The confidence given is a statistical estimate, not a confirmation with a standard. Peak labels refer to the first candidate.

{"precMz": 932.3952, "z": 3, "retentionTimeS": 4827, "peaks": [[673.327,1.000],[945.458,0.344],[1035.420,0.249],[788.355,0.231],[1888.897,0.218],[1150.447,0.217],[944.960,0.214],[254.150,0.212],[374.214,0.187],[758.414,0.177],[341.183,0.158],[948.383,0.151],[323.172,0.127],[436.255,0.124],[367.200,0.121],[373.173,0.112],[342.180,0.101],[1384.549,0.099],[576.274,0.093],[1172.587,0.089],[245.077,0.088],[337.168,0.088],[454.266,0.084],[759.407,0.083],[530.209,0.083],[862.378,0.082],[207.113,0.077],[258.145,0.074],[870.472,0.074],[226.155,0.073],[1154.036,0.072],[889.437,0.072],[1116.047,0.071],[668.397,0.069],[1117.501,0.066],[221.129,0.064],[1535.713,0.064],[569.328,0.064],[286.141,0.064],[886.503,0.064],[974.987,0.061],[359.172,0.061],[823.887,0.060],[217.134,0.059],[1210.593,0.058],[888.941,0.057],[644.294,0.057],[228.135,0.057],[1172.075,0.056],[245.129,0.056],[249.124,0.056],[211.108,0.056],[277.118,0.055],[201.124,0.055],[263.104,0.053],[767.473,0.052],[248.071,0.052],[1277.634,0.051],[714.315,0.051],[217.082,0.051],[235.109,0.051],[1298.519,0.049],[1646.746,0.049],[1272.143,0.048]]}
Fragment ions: y3 at 374.21, y5 at 576.27, y6 at 673.33, y6²⁺ at 337.17, y7 at 788.36, y8 at 948.38, y9 at 1035.42, y10 at 1150.45, y12 at 1384.55, b3 at 258.15, b4 at 373.17, b8 at 862.38, b7-NH3 at 714.32, b11-H2O at 1117.50, internal GLD at 286.14, internal PFN at 359.17
Best candidate: SGLDPFNMTATFESFDSC[Carbamidomethyl]DPSDQAR [90%]
Mods: carbamidomethylation on C18
Monoisotopic mass: 2794.1487 Da
Matched intensity: 40%
Backbone bonds with an ion: 11 of 24
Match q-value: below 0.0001
Stretches of unproven order: S1-L3, P5-M8, T9-E13, S14-F15, S21-D22, Q23-R25

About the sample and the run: enzyme=trypsin. Fragmented using HCD.